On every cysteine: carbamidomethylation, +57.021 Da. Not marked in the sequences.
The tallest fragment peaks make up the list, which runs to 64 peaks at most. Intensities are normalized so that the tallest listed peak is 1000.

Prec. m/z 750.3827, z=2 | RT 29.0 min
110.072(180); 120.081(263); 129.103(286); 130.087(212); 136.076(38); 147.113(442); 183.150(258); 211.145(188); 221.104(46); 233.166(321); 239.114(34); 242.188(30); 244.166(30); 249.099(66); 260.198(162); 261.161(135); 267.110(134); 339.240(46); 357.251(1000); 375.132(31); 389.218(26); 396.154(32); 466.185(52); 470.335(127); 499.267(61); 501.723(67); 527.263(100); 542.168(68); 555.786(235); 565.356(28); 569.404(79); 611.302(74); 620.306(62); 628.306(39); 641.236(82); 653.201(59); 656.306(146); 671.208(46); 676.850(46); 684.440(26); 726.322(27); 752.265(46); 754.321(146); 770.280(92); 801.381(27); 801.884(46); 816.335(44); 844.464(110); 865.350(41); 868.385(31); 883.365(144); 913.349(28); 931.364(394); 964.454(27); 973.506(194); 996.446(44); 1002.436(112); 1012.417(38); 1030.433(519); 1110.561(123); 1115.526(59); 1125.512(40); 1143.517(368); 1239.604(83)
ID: FLEHECDVLPLK
Estimated confidence: confident
Competing matches: n/a
Modifications: only the fixed ones
Bond coverage: 11 of 11
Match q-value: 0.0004
Neutral mass: 1498.751 Da
Order not shown by the fragments: none
Ions assigned: imm(H) at 110.07 | imm(F) at 120.08 | y1-H2O at 129.10 | y1-NH3 at 130.09 | y1 at 147.11 | int(LP-CO) at 183.15 | int(LP) at 211.15 | a2 at 233.17 | int(EH-CO) at 239.11 | y2-H2O at 242.19 | int(EH-H2O) at 249.10 | y2 at 260.20 | b2 at 261.16 | int(EH) at 267.11 | y3-H2O at 339.24 | y3 at 357.25 | int(CDV) at 375.13 | int(EHE) at 396.15 | b7 2+ at 466.19 | y4 at 470.34 | a4 at 499.27 | b4 at 527.26 | int(HECD) at 542.17 | y9 2+ at 555.79 | y5 at 569.40 | y10-H2O 2+ at 611.30 | y10 2+ at 620.31 | b5 at 656.31 | y11 2+ at 676.85 | b6 at 816.34 | y7 at 844.46 | b7-H2O at 913.35 | b7 at 931.36 | y8 at 973.51 | a8 at 1002.44 | b8-H2O at 1012.42 | b8 at 1030.43 | y9 at 1110.56 | a9 at 1115.53 | b9-H2O at 1125.51 | b9 at 1143.52 | y10 at 1239.60

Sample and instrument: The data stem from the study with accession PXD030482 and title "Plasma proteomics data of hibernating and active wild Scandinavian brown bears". Sample species: Ursus arctos arctos. Plasma proteomics of wild subadult Scandinavian brown bears sampled during hibernation (winter) and in the active state (summer). Paired winter and summer samples from the same bears allow identification of proteins linked to hibernation physiology. Recorded for this sample: material: blood plasma (EDTA); extract: 50K MWCO filter permeate. The proteins underwent trypsin digestion. The fragmentation method was HCD, and the measurements were made on Q Exactive HF.